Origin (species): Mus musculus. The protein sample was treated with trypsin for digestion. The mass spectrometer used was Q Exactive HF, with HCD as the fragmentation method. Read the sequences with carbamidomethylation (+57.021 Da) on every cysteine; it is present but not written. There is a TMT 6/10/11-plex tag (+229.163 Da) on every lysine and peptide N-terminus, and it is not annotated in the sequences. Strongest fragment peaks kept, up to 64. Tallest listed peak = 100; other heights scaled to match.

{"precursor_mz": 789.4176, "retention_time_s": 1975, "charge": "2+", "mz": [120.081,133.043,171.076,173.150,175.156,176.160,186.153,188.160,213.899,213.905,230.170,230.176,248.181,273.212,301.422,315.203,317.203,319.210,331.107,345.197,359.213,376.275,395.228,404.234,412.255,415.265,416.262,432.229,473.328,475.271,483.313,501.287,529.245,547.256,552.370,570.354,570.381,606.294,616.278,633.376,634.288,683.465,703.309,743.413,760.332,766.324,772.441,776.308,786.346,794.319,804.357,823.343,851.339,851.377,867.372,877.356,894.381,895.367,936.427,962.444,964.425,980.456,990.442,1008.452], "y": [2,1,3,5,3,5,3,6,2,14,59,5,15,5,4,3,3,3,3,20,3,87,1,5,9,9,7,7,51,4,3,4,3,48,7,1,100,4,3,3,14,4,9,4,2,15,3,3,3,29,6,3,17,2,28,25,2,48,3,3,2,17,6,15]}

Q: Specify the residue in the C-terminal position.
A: Lysine (K).

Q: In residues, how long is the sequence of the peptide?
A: It contains 10 residues.

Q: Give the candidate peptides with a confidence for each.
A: DSDSCTIPPK [0.99]

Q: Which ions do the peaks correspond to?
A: y1 376.275, y2 473.328, y3 570.381, y4 683.465, b1 345.197, b2 432.229, b3 547.256, b4 634.288, b5 794.319, b6 895.367, b7 1008.452, y3-H2O 552.370, b3-H2O 529.245, b4-H2O 616.278, b5-H2O 776.308, b6-H2O 877.356, b7-H2O 990.442, a1 317.203, a2 404.234, a4 606.294, a5 766.324, a6 867.372, a7 980.456, imm(C(cam)) 133.043, intact tag 230.170